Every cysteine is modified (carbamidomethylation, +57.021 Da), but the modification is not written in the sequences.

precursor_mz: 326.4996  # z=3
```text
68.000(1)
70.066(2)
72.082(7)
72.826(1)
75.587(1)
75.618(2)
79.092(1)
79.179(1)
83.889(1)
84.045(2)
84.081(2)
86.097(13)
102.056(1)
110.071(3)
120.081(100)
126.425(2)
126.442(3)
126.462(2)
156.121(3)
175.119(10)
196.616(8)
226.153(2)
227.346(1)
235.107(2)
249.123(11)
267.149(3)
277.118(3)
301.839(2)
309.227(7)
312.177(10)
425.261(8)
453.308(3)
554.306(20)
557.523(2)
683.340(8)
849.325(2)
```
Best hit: FFEEIHR (99%)
Modifications: none; Bonds covered: 5 of 6; Organism: Sordaria macrospora; Termini: one end was not made by the enzyme; Residues whose order the peaks leave open: none
Peak labels: 175.119 y1, 312.177 y2, 425.261 y3, 554.306 y4, 683.340 y5, 267.149 a2, 249.123 internal FE-CO, 277.118 internal FE, 84.045 immonium E-H2O, 86.097 immonium L/I, 102.056 immonium E, 110.071 immonium H, 120.081 immonium F

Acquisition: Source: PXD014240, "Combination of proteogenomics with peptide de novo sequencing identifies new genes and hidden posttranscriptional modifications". Source organism: Sordaria macrospora. Sample details: strain: R19027 (wild type); genotype: wild type; genome: PRJNA391581; material: mycelium; time: 7 days; medium: BMM liquid medium; method: trypsin digestion, pH 8. Protease used: trypsin.